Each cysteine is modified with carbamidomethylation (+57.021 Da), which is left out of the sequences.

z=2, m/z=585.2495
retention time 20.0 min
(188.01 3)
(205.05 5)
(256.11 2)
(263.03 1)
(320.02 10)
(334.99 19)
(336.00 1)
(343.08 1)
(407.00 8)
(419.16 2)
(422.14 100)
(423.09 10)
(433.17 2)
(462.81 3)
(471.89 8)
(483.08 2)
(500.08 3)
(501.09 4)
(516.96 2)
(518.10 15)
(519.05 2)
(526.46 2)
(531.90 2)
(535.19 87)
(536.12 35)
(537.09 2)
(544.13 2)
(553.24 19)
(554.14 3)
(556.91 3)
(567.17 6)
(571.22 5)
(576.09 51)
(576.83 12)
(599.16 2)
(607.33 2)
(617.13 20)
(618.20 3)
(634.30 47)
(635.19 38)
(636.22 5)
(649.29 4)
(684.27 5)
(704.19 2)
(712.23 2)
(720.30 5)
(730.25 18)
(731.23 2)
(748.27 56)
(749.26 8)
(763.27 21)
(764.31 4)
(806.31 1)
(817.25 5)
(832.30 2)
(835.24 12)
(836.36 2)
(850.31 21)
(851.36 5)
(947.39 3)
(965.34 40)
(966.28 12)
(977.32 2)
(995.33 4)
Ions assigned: 334.99 is y2, 422.14 is y3, 535.19 is y4, 634.30 is y5, 763.27 is y6, 850.31 is y7, 965.34 is y8, 556.91 is y9^2+, 205.05 is b2, 320.02 is b3, 407.00 is b4, 748.27 is b7, 835.24 is b8, 995.33 is b9, 832.30 is y7-18, 947.39 is y8-18, 188.01 is b2-17, 518.10 is b5-18, 617.13 is b6-18, 730.25 is b7-18, 817.25 is b8-18, 977.32 is b9-18, 720.30 is a7, 576.09 is precursor-18^2+, 423.09 is y3 isotope, 519.05 is b5-18 isotope, 618.20 is b6-18 isotope, 749.26 is b7 isotope, 764.31 is y6 isotope, 836.36 is b8 isotope, 851.36 is y7 isotope, 966.28 is y8 isotope
Top hit: GM[+15.9949]DSEVLSCR (0.99)
Chemical formula: C44H76N14O19S2
Calculated mass: 1168.4853 Da
Precursor mass error: -0.7 ppm
Cleavages seen: 9 of 9
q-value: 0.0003
Measured neutral mass: 1168.484 Da
Order taken from the database: none

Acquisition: Sample conditions: run type: standard; material: synthetic tryptic peptide pool. Spectra were acquired by CID fragmentation; the instrument was Orbitrap Fusion ETD. Fragments were measured at unit resolution, so match them within 0.5 m/z. Origin: chemical peptide synthesis.